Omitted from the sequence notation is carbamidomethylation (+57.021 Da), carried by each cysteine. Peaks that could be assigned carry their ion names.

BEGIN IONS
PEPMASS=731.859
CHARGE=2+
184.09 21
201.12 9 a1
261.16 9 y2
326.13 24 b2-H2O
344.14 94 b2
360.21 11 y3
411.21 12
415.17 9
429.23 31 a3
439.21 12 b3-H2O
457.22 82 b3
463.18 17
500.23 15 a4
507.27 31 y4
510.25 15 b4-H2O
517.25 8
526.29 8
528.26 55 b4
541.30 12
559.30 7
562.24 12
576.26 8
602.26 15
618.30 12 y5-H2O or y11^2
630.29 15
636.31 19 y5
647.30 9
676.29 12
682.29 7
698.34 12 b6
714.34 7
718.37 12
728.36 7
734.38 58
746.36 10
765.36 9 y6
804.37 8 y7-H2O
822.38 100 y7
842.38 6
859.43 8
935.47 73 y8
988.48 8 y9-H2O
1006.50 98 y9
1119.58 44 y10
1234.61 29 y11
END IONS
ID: K(+100.02)DIALGEEFVNK
Estimated probability: 0.90
Modifications: succinylation on K1
Molecular formula: C65H103N15O23
Calculated monoisotopic mass: 1461.7351 Da
Explained intensity: 74%
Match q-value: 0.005
Measured neutral mass: 1461.703 Da
Order not shown by the fragments: N11-K12

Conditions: The digestion used trypsin. MS2 resolution: low (0.5 m/z tolerance).